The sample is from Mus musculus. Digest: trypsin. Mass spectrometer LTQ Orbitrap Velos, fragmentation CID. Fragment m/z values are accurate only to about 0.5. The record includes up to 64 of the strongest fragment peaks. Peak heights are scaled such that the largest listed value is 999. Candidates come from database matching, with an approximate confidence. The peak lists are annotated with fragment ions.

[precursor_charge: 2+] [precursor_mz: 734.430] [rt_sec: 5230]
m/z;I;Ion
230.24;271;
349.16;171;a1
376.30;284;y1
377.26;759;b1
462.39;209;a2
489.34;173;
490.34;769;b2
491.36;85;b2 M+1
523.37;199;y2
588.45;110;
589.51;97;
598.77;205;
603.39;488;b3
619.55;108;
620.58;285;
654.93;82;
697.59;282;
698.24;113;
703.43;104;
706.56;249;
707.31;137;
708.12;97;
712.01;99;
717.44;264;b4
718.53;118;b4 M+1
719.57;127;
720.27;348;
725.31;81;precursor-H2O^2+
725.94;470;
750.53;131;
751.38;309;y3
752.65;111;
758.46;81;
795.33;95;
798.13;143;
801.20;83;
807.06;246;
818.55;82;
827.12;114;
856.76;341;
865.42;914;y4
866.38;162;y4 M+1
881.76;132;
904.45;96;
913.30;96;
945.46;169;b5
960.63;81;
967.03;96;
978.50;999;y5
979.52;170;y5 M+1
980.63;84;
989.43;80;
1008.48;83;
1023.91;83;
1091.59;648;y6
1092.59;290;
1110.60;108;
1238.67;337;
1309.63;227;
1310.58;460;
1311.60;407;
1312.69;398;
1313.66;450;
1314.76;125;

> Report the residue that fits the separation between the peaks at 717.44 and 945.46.
Here the gap is 228.02, a match for cysteine (C) with N-ethylmaleimide with its residue mass of 228.06.

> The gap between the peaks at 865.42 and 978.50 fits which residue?
Observed difference: 113.08. Matching residue: leucine or isoleucine (L/I). Residue mass: 113.08.

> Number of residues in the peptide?
Peptide length = 7 residues.

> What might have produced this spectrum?
(+229.16)-FIINC(+125.05)FK(+229.16) 0.99

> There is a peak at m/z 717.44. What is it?
Identity of m/z 717.44: b4 - the first 4 residues (FIIN), charge 1+.

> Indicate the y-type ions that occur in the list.
y1, y2, y3, y4, y5 and y6.

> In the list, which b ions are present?
b1, b2, b3, b4 and b5.

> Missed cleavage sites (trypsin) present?
None were missed.